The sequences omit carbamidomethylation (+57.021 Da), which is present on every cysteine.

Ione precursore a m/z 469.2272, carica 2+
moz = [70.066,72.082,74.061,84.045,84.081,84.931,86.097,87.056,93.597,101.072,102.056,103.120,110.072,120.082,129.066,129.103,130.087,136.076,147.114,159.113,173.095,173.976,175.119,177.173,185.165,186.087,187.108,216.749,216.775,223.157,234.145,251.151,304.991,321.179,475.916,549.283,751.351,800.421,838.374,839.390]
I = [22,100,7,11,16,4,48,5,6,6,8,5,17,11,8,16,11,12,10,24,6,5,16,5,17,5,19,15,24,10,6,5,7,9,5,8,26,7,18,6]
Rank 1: VSSDLDSSK (prob. 0.99)
Intensity explained: 55% | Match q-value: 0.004 | Measured neutral mass: 936.440 Da | Order taken from the database: S3-D4, L5-D6
Assigned peaks:
147.114  y1
234.145  y2
321.179  y3
549.283  y5
751.351  y7
838.374  y8
187.108  b2
129.103  y1-18
130.087  y1-17
159.113  a2
72.082  immonium V
84.081  immonium K-17
86.097  immonium L/I

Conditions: Proteins were digested with trypsin. Data were collected with HCD fragmentation on Q Exactive HF-X.